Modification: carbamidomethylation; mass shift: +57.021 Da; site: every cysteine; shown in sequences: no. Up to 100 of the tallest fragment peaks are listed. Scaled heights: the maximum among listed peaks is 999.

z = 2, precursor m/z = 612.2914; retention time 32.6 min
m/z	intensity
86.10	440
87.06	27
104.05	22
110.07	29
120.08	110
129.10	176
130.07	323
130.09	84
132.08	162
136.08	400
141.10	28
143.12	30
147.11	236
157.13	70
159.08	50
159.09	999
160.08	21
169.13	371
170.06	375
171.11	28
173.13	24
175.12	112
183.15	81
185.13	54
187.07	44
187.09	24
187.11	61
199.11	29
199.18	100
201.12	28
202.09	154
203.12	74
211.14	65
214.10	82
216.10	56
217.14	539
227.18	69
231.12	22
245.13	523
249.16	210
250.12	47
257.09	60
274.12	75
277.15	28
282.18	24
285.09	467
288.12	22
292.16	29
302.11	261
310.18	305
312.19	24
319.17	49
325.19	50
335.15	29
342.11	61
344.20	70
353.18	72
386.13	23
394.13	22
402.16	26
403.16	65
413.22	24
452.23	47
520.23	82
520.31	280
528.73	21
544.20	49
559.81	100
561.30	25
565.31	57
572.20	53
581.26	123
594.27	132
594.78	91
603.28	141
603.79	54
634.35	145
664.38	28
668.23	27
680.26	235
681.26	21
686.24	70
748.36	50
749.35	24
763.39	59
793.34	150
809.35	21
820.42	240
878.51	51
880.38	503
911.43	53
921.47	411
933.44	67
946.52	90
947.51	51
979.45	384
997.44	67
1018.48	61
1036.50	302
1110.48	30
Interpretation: LMVSLCNACR (very strong)
Mods: only the fixed ones
Formula: C48H86N16O15S3
Precursor error: +5.0 ppm
Share of listed intensity explained: 26%
Backbone bonds with an ion: 8 of 9
Protein: Annexin (PSYICH_LOCUS1839, A0A9P0G7L0)
Residues the ladder does not order: N7-A8
Assignments:
ion	m/z
imm L/I	86.10
imm N	87.06
imm M	104.05
y(1)	175.12
a(2)	217.14
b(2)	245.13
y(2)	335.15
b(3)	344.20
b(4)-H2O	413.22
y(4)	520.23
prec-H2O 2+	603.28
y(5)	680.26
y(6)	793.34
y(7)	880.38
y(8)	979.45
y(9)	1110.48
Probable co-eluting peptide: WDTGENPIYK (2+), giving y(1) 147.11, b(2) 302.11, y(2) 310.18, b(3) 403.16, y(4) 520.31, y(5) 634.35, y(6) 763.39, y(7) 820.42, y(8) 921.47, y(9) 1036.50

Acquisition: Material from Psylliodes chrysocephalus was analysed. Experimental condition: material: whole body, adult females (pool of 4). Digestion: trypsin. Acquisition details: instrument Q Exactive, fragmentation HCD.